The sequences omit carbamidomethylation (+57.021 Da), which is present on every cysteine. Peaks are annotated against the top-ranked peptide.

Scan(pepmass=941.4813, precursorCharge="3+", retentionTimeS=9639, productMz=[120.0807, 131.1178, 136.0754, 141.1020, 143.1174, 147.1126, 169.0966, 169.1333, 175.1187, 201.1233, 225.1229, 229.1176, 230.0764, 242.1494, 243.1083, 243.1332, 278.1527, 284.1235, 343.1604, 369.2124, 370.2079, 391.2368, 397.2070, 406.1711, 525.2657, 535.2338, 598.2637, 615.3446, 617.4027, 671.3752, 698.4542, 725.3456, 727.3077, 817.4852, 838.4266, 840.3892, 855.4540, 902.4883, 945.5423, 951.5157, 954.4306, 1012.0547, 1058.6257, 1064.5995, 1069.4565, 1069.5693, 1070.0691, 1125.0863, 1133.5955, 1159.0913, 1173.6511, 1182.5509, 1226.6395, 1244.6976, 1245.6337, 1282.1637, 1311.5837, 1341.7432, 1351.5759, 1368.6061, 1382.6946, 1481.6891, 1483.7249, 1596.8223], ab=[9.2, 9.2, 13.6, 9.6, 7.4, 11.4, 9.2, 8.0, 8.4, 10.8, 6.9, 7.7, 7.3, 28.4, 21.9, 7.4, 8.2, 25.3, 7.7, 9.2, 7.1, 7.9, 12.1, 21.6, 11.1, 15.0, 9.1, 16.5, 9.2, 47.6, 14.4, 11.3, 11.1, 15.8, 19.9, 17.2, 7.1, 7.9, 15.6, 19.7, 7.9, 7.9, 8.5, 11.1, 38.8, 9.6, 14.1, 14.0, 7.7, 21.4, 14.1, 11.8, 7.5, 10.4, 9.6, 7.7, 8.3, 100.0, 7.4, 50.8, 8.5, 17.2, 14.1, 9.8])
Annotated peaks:
- internal PA-CO, 141.1020
- y(1), 147.1126
- internal PA, 169.0966
- internal DL-CO, 201.1233
- internal LE-H2O, 225.1229
- internal DL, 229.1176
- internal ND, 230.0764
- internal IQ, 242.1494
- internal LE, 243.1332
- y(2), 278.1527
- internal PAD, 284.1235
- internal DLN, 343.1604
- y(3), 391.2368
- internal EGIP, 397.2070
- internal PADIQ, 525.2657
- b(9) 2+, 535.2338
- y(5), 617.4027
- y(12) 2+, 671.3752
- b(6), 727.3077
- y(7), 817.4852
- b(7), 840.3892
- y(8), 945.5423
- b(8), 954.4306
- y(9), 1058.6257
- b(9), 1069.4565
- y(10), 1173.6511
- b(10), 1182.5509
- y(11), 1244.6976
- b(11), 1311.5837
- y(12), 1341.7432
- b(12)-NH3, 1351.5759
- b(12), 1368.6061
- b(13), 1481.6891
Top candidate: MHTLEDLNDLEGIPADIQAELLLMK
Probability: 50%
Lower-ranked matches: MHTLEDLNDLEGIPADLQAELLLMK 50%
Leucine and isoleucine cannot be told apart here.

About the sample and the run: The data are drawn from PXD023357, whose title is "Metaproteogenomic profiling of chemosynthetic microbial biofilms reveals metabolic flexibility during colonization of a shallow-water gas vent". Sample conditions: organism: microbial mat metagenome (Epsilon- and Gammaproteobacteria); material: filamentous microbial biofilm; setting: shallow-water marine gas vent, about 3 m depth; extract: total protein, Laemmli buffer and urea, in-gel trypsin digest; method: label-free nanoLC-MS/MS, C18, Q Exactive HF, data-dependent acquisition. Digested with trypsin.